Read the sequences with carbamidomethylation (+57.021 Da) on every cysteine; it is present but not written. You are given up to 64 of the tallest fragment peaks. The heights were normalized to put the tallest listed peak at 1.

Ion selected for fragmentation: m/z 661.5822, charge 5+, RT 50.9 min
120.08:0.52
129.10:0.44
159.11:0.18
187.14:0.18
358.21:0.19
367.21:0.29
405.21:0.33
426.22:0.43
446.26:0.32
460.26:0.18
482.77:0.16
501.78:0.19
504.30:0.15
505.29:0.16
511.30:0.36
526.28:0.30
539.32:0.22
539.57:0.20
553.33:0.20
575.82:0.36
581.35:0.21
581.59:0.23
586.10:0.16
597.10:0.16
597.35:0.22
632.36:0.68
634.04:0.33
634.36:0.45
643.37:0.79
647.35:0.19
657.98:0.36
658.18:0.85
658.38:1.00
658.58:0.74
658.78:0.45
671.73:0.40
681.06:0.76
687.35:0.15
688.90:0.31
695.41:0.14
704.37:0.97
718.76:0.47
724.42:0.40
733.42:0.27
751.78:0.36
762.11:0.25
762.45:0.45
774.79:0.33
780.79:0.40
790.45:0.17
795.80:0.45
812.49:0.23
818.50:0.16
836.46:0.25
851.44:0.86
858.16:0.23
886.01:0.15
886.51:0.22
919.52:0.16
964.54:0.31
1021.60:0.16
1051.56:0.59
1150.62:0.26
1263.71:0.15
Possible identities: {"WRYKVSVTLSGKKVTGHILVSLFGNKGNSK": "high"}
Mods: none
Molecular formula: C151H247N43O40
Precursor mass error: +4.0 ppm
Share of listed intensity explained: 74%
Cleavages seen: 16 of 29
Protein match: Pancreatic triacylglycerol lipase (PNLIP, P16233)
Protein's organism: Homo sapiens
Residues whose order the peaks leave open: W1-V5, S6-V7, G11-V14, T15-G16, N25-K26, G27-K30
Fragment annotation: 658.38 prec-NH3^5 M+1 | 704.37 y7 | 851.44 y8 | 658.18 prec-NH3^5 | 643.37 b17+++ | 681.06 b18+++ | 658.58 prec-NH3^5 M+2 | 632.36 y12++ | 1051.56 y10 | 120.08 immonium F | 718.76 b19+++ | 762.45 y22+++ M+1 | 795.80 y23+++ | 658.78 prec-NH3^5 M+3 | 129.10 y1-H2O | 426.22 y8++ | 724.42 y21+++ | 780.79 b21+++ | 751.78 b20+++ | 575.82 y11++ | 657.98 prec-H2O^5 | 405.21 y4 | 688.90 y13++ | 526.28 y10++ | 367.21 b5++ | 733.42 b5 | 1150.62 y11 | 836.46 y16++ | 762.11 y22+++ | 501.78 b8-H2O++ | 358.21 b5-H2O++ | 647.35 y6 | 460.26 b7++ | 818.50 b22+++ | 482.77 y9++ | 919.52 b7 | 505.29 y14+++ | 1263.71 y12 | 687.35 y7-NH3 | 695.41 y20+++

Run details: organism=Homo sapiens. The digesting enzyme was trypsin. Fragment ions were generated by HCD.